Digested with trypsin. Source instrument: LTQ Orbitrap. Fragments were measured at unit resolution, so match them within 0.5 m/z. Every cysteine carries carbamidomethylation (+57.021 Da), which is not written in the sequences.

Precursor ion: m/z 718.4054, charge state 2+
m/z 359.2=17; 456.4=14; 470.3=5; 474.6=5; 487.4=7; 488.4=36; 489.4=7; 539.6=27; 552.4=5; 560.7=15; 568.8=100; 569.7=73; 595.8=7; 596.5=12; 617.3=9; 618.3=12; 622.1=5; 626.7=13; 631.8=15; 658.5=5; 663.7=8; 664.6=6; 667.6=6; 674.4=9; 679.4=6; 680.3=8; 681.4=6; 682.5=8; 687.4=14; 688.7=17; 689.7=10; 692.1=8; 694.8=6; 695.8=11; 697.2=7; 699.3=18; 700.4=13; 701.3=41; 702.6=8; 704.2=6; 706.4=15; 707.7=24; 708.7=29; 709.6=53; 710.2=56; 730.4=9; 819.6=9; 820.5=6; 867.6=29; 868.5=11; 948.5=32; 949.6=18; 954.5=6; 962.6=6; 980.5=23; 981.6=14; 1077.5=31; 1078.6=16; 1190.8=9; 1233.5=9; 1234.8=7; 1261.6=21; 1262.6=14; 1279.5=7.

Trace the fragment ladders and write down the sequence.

Precursor record: m/z 718.4054 | charge 2+ | neutral mass 1434.796 Da.

y series, C-terminal end first, starting from the mass of water plus a proton (19.018):
y? 359.2: +340.2 = a gap, not read here
y? 488.4: +129.2 = E
y? 617.3: +128.9 = E
y? 730.4: +113.1 = L/I
y? 867.6: +137.2 = H
y? 980.5: +112.9 = L/I
Step from the last y ion to MH+: 455.3 = a gap, not read here

b series, N-terminal residue first, counted from a proton (1.007):
b? 456.4: +455.4 = a gap, not read here
b? 706.4: +250.0 = a gap that could be H + L/I, or S + Y
b? 819.6: +113.2 = L/I
b? 948.5: +128.9 = E
b? 1077.5: +129.0 = E
b? 1190.8: +113.3 = L/I
b? 1261.6: +70.8 = A
Gap between the last b ion and the whole peptide (MH+, less water): 156.2 = R

Together the steps give <gap 455.4>LHLEELAR, with each open stretch written as its mass. Any L could be I.

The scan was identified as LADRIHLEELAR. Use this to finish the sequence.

The gap of 455.4 is LADR, calculated 455.249.
Calculated mass 1434.794 Da; observed 1434.796 Da.

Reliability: very strong
Explained peaks: 359.2 -> y3 | 488.4 -> y4 | 617.3 -> y5 | 730.4 -> y6 | 867.6 -> y7 | 980.5 -> y8 | 568.8 -> y9++ | 456.4 -> b4 | 706.4 -> b6 | 819.6 -> b7 | 948.5 -> b8 | 1077.5 -> b9 | 1190.8 -> b10 | 595.8 -> b10++ | 1261.6 -> b11 | 470.3 -> y4-H2O | 962.6 -> y8-H2O | 552.4 -> b5-NH3 | 709.6 -> p-H2O++ | 489.4 -> y4 13C | 868.5 -> y7 13C | 949.6 -> b8 13C | 981.6 -> y8 13C | 1078.6 -> b9 13C | 1262.6 -> b11 13C